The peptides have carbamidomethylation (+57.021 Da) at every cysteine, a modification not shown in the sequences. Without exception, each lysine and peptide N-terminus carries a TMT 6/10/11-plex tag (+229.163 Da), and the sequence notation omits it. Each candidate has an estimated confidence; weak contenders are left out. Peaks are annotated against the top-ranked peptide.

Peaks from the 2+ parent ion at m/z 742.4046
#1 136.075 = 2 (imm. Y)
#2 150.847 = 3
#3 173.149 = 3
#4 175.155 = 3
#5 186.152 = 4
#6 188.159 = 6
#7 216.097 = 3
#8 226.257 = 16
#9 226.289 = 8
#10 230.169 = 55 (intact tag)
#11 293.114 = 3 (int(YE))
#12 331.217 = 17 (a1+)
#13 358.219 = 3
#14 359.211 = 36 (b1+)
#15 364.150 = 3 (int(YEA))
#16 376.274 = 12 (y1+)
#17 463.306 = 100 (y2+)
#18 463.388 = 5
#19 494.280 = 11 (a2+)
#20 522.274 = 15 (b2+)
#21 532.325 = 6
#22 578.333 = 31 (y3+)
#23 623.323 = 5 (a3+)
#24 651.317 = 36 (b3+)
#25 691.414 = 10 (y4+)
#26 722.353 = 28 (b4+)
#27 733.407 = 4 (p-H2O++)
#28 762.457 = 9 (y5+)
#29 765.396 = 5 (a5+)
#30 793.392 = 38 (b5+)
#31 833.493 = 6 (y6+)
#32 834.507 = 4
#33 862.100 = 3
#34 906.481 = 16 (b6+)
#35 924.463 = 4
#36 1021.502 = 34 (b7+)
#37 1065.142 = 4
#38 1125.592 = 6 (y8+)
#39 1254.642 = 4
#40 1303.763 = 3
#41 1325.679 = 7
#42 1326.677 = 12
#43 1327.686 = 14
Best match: EYEAALN[Deamidated]SK
Estimated probability: 99%
Mods: deamidation on N7
Precursor mass error: -1.7 ppm
Explained intensity: 81%
Bond coverage: 8 of 8
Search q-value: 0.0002
Protein match: Lamin-B1 (LMNB1, P20700)
Residues: 137-145
Species: Homo sapiens
Precursor neutral mass: 1482.795 Da
Stretches of unproven order: none

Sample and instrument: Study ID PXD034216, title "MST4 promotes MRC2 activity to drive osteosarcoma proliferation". The biological material was derived from Homo sapiens. Sample conditions: strain: SaOS-2; material: osteosarcoma cells; tmt mix: MST4 overexpression and empty vector control, three replicates each. Protein cleavage by trypsin. Fragmentation was carried out by HCD, with Orbitrap Fusion as the instrument.